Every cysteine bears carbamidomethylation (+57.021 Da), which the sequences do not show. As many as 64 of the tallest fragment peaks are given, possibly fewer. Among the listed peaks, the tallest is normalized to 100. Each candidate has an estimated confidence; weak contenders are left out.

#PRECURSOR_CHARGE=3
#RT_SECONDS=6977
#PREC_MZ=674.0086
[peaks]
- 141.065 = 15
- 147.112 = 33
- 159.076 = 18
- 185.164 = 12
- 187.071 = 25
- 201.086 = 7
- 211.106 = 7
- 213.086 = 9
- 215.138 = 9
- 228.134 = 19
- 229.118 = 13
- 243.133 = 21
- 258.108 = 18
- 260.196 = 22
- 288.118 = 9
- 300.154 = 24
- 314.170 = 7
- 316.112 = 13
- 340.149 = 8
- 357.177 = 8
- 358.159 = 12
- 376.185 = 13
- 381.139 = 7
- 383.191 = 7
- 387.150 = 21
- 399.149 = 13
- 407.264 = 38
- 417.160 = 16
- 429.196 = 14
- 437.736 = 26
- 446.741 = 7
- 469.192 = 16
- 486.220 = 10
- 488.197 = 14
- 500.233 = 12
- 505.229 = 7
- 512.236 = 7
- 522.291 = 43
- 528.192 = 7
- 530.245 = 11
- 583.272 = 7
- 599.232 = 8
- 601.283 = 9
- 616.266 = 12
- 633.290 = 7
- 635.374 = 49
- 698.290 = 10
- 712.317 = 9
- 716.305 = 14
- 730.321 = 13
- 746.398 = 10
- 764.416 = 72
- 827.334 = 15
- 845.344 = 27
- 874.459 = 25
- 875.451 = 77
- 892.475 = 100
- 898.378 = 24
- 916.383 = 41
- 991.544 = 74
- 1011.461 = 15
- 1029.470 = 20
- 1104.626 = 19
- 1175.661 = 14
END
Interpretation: ADLETN(deam)AEALVQEIDFLK [highly likely, 95%]
Calculated mass: 2019.0048 Da
Error: -0.4 ppm
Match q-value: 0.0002
Protein: Keratin, type II cuticular Hb2 (KRT82, Q9NSB4)
Residues: 237-254
Protein's organism: Homo sapiens
Precursor neutral mass: 2019.004 Da
Explained peaks:
- y1, 147.112
- y2, 260.196
- y3, 407.264
- y4, 522.291
- y5, 635.374
- y6, 764.416
- y7, 892.475
- y7++, 446.741
- y8, 991.544
- y9, 1104.626
- y10, 1175.661
- b2, 187.071
- b3, 300.154
- b4, 429.196
- b5, 530.245
- b7, 716.305
- b8, 845.344
- b9, 916.383
- b10, 1029.470
- y7-H2O, 874.459
- y7-NH3, 875.451
- y7-H2O++, 437.736
- b5-H2O, 512.236
- b7-H2O, 698.290
- b8-H2O, 827.334
- b9-H2O, 898.378
- b10-H2O, 1011.461
- a2, 159.076
- AE internal, 201.086
- LE-CO internal, 215.138
- VQ internal, 228.134
- DL internal, 229.118
- LE internal, 243.133
- QE internal, 258.108
- TN(deam)A internal, 288.118
- EAL internal, 314.170
- N(deam)AE internal, 316.112
- DLE-H2O internal, 340.149
- VQE internal, 357.177
- DLE internal, 358.159
- IDF internal, 376.185
- N(deam)AEA internal, 387.150
- ETN(deam)A internal, 417.160
- QEID internal, 486.220
- EIDF internal, 505.229

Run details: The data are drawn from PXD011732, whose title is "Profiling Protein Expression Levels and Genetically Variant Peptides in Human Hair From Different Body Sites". Species of origin: Homo sapiens. Hair shafts from four body sites of subjects were analysed by label-free shotgun proteomics to test whether protein profiles and genetically variant peptides depend on anatomic site. The aim is forensic identification of individuals and of the site of origin of hair. The proteins were cleaved with trypsin. Instrument: Q Exactive (fragmentation by HCD).